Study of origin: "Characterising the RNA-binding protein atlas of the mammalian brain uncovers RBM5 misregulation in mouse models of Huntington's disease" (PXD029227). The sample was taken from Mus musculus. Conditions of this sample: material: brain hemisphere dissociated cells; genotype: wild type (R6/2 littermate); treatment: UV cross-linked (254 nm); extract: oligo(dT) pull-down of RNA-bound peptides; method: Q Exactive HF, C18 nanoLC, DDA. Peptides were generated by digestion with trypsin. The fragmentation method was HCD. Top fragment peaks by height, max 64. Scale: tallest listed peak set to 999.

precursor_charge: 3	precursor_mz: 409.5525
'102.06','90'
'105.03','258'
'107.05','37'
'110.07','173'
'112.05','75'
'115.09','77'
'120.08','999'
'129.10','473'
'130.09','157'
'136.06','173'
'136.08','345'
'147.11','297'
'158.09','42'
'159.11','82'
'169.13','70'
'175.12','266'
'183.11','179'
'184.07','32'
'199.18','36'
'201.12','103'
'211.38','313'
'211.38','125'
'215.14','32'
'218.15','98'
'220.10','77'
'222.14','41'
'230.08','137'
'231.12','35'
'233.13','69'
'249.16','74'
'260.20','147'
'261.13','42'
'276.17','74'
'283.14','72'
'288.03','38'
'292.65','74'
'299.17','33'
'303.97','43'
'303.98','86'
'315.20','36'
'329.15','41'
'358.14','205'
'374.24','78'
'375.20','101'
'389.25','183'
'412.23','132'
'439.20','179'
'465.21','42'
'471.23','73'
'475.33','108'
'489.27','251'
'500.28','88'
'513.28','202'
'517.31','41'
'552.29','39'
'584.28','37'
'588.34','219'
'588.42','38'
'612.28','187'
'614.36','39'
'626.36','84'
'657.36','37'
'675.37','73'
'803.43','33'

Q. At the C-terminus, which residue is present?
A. It is lysine (K).

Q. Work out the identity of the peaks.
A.
| m/z | ion |
|---|---|
| 147.11 | y1+ |
| 260.20 | y2+ |
| 374.24 | y3+ |
| 489.27 | y4+ |
| 588.34 | y5+ |
| 675.37 | y6+ |
| 439.20 | b3+ |
| 220.10 | b3++ |
| 552.29 | b4+ |
| 129.10 | y1-H2O+ |
| 130.09 | y1-NH3+ |
| 657.36 | y6-H2O+ |
| 375.20 | b3-CH4SO+ |
| 329.15 | internal VDN |
| 136.08 | imm(Y) |

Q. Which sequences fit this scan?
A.
- KYM(ox)LSVDNLK, 99%

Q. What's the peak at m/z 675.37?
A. m/z 675.37 corresponds to y6+, i.e. the last 6 residues (SVDNLK), charge 1+.

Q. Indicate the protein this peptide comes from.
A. Dynamin-1 (Dnm1, P39053), residues 562 to 571.

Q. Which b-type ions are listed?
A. b3 and b4.

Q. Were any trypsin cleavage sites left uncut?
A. 1: after K1.